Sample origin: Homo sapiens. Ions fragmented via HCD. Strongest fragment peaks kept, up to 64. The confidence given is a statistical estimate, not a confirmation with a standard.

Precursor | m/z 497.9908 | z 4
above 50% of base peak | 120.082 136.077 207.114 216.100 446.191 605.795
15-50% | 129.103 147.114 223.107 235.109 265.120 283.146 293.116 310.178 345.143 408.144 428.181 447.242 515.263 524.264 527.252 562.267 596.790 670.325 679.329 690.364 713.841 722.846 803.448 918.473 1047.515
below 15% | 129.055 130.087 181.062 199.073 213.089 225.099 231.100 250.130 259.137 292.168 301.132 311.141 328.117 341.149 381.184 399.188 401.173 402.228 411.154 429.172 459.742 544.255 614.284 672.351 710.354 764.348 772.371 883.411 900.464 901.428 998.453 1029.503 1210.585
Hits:
#1 SQETVSFYEDLKN(deam)HYK, high
Mods: deamidation on N13 | Intensity explained: 88% | Bonds covered: 14 of 15 | Protein match: Multiple inositol polyphosphate phosphatase 1 (MINPP1, Q9UNW1) | Organism: Homo sapiens | Residues the ladder does not order: S1-Q2
Peak labels:
- 147.114: y(1)
- 310.178: y(2)
- 447.242: y(3)
- 562.267: y(4)
- 690.364: y(5)
- 803.448: y(6)
- 402.228: y(6)++
- 918.473: y(7)
- 459.742: y(7)++
- 1047.515: y(8)
- 524.264: y(8)++
- 1210.585: y(9)
- 605.795: y(9)++
- 679.329: y(10)++
- 722.846: y(11)++
- 216.100: b(2)
- 345.143: b(3)
- 446.191: b(4)
- 129.103: y(1)-H2O
- 130.087: y(1)-NH3
- 292.168: y(2)-H2O
- 544.255: y(4)-H2O
- 900.464: y(7)-H2O
- 1029.503: y(8)-H2O
- 515.263: y(8)-H2O++
- 596.790: y(9)-H2O++
- 670.325: y(10)-H2O++
- 713.841: y(11)-H2O++
- 199.073: b(2)-NH3
- 328.117: b(3)-NH3
- 428.181: b(4)-H2O
- 527.252: b(5)-H2O
- 614.284: b(6)-H2O
- 207.114: internal SF-CO
- 213.089: internal ET-H2O
- 231.100: internal ET
- 235.109: internal SF
- 265.120: internal YE-CO
- 283.146: internal FY-CO
- 293.116: internal YE
- 301.132: internal HY
- 311.141: internal FY
- 408.144: internal YED
- 120.082: imm. F
- 136.077: imm. Y